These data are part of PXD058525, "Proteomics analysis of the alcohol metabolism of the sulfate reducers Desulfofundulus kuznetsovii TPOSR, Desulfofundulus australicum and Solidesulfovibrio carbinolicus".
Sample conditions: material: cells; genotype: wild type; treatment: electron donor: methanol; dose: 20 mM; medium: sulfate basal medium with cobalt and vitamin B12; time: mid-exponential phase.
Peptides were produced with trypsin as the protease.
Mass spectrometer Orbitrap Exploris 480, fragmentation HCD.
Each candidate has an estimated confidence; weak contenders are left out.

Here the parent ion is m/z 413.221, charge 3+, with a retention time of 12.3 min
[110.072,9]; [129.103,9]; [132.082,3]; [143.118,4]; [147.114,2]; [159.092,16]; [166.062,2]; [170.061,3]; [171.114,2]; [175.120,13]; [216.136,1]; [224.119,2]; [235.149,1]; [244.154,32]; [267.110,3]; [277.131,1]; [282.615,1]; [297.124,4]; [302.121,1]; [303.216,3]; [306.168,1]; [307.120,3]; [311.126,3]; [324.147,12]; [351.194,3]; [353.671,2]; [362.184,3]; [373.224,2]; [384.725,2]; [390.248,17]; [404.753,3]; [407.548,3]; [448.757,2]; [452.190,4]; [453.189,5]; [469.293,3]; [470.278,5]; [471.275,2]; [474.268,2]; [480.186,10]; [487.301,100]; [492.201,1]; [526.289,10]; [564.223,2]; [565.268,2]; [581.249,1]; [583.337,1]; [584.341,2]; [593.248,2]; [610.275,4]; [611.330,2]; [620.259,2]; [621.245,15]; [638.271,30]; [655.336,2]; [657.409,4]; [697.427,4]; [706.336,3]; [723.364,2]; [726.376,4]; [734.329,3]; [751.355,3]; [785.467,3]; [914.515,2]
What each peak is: imm(H) at 110.072, internal GL-CO at 143.118, imm(W) at 159.092, internal GL at 171.114, y1 at 175.120, internal SK at 216.136, y4-H2O 2+ at 235.149, y4 2+ at 244.154, internal HE at 267.110, b4-NH3 2+ at 282.615, y2 at 303.216, b5-NH3 2+ at 311.126, b2 at 324.147, y9 3+ at 351.194, y3-NH3 at 373.224, y7-NH3 2+ at 384.725, y3 at 390.248, parent-NH3 3+ at 407.548, y8-H2O 2+ at 448.757, internal HEQG at 452.190, b3 at 453.189, y4-H2O at 469.293, y4-NH3 at 470.278, y4 at 487.301, y9 2+ at 526.289, b4-NH3 at 564.223, b4 at 581.249, a5 at 610.275, b5-H2O at 620.259, b5-NH3 at 621.245, b5 at 638.271, y6 at 657.409, a6 at 723.364, b6-NH3 at 734.329, b6 at 751.355, y7 at 785.467, y8 at 914.515
Assignment: WHEQGLPSKR
Conf.: 0.99
Other candidates: -
Mods: none; Backbone bonds with an ion: 9 of 9; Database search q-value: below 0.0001; Observed mass: 1236.641 Da; Order not shown by the fragments: none